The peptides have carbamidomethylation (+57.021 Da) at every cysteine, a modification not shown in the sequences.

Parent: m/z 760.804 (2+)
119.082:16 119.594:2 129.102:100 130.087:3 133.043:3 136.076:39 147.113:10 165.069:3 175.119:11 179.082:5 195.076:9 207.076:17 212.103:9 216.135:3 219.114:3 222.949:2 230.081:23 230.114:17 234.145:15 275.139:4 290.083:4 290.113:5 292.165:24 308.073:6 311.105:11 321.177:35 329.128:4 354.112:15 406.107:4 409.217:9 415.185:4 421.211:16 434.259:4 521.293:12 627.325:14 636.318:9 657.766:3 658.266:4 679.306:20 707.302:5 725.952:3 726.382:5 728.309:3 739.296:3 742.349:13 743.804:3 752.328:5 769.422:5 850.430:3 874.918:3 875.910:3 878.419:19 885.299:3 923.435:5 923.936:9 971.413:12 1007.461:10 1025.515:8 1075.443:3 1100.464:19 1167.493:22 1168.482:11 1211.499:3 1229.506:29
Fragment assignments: 129.102 = y1-H2O, 130.087 = y1-NH3, 133.043 = C(cam) immonium, 136.076 = Y immonium, 147.113 = y1, 179.082 = a1, 207.076 = b1, 216.135 = y2-H2O, 234.145 = y2, 290.113 = b2-CH4SO, 321.177 = y3, 354.112 = b2, 434.259 = y4, 521.293 = y5, 636.318 = y6, 657.766 = y11++, 658.266 = y11++ isotope, 878.419 = y8, 1007.461 = y9, 1167.493 = y10
Hits:
- (carb)-YM(ox)CENQDSISSK: probable, 85%
- none of these: outside chance, 15%
PTMs: carbamylation on the N-terminus and oxidation on M2 | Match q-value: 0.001 | Neutral mass: 1519.593 Da | Order not fixed by the main ion series: N5-Q6

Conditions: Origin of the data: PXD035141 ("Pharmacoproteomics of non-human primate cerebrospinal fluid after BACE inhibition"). organism=Macaca mulatta. Protease for the digest: trypsin. Fragmentation was carried out by HCD, with Q Exactive as the instrument.